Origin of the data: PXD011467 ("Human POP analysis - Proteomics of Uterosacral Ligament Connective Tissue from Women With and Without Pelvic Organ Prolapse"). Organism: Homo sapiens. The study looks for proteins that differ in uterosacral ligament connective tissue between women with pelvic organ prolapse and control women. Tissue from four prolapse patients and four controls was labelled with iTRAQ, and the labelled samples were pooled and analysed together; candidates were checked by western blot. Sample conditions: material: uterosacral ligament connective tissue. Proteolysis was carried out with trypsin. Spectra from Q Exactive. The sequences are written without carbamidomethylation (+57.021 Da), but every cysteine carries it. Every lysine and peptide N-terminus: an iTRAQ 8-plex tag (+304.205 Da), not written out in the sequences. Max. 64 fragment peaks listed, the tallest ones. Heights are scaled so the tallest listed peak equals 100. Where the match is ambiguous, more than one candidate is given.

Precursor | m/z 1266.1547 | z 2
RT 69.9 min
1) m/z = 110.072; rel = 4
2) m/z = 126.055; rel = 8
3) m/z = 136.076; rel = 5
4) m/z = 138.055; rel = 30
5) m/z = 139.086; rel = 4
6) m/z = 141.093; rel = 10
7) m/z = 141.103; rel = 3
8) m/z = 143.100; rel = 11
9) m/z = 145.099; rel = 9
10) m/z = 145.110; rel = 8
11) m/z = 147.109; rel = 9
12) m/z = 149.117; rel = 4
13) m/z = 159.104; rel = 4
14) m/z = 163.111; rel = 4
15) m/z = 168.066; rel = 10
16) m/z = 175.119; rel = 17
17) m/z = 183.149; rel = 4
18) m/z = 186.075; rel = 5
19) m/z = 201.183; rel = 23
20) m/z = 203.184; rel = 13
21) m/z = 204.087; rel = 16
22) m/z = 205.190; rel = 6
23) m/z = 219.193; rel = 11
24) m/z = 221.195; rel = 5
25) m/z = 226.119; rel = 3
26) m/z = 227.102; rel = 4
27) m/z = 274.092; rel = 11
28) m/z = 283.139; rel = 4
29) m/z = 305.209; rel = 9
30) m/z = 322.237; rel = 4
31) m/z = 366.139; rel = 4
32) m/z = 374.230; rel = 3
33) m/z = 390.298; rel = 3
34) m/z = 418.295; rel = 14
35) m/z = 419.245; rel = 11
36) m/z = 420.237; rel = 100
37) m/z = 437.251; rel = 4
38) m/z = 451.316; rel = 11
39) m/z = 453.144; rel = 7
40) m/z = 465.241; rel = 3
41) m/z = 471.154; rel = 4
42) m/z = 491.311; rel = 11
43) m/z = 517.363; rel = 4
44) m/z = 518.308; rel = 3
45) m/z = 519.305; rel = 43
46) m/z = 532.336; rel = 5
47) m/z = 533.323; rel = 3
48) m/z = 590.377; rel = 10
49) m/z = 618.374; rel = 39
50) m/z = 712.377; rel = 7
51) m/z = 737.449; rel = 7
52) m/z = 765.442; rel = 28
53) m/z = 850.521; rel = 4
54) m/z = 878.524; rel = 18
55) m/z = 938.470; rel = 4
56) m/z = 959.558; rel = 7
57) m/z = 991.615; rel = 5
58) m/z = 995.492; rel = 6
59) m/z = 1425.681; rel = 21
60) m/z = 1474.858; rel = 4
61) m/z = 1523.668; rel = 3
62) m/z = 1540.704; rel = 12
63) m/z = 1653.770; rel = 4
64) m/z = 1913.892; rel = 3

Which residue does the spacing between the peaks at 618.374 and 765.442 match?
The observed gap, 147.068, agrees with the residue mass of phenylalanine (F), 147.068.

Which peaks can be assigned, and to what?
136.076 imm Y | 175.119 y1 | 226.119 int AGP | 227.102 int PE | 305.209 tag ion | 420.237 b1 | 437.251 y3 | 491.311 a2 | 519.305 b2 | 590.377 a3 | 618.374 b3 | 712.377 y5 | 737.449 a4 | 765.442 b4 | 878.524 b5 | 938.470 y7 | 991.615 b6 | 995.492 y8 | 1425.681 y13 | 1523.668 y14-NH3 | 1540.704 y14 | 1653.770 y15

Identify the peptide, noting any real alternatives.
{"DVVFLIDGSQSAGPEFQYVR": "99%"}

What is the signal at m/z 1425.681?
Ion: y13. m/z: 1425.681. Corresponds to the last 13 residues (GSQSAGPEFQYVR), charge 1+.

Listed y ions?
y1, y3, y5, y7, y8, y13, y14 and y15.

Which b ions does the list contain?
b1, b2, b3, b4, b5 and b6.